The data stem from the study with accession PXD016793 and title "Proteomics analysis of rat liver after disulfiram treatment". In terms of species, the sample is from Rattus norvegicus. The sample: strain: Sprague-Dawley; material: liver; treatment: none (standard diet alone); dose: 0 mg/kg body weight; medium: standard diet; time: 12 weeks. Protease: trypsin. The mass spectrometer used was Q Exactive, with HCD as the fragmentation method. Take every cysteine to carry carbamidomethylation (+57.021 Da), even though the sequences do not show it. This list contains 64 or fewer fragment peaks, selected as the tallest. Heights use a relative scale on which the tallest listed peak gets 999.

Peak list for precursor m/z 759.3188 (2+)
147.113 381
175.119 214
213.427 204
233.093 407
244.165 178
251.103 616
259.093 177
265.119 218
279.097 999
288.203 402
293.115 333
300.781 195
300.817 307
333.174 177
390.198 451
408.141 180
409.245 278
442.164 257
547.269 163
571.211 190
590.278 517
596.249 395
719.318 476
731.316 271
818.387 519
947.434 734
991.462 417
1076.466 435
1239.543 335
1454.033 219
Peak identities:
y1	147.113
a2	251.103
internal EE	259.093
internal YE-28	265.119
b2	279.097
internal YE	293.115
y3	333.174
y4	390.198
internal DYE	408.141
b3	442.164
b4	571.211
y6	590.278
y7	719.318
y8	818.387
y9	947.434
y10	1076.466
y11	1239.543
Plausible peptides: {"YDYEEVEAEGAN[Deamidated]K": 0.98}
Modifications: deamidation on N12
Chemical formula: C65H92N14O28
Calculated mass: 1516.6205 Da
Bond coverage: 9 of 12
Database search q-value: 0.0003
Taxon: Rattus norvegicus
Neutral mass: 1516.623 Da
Residues the ladder does not order: Y1-D2, A8-E9, A11-N12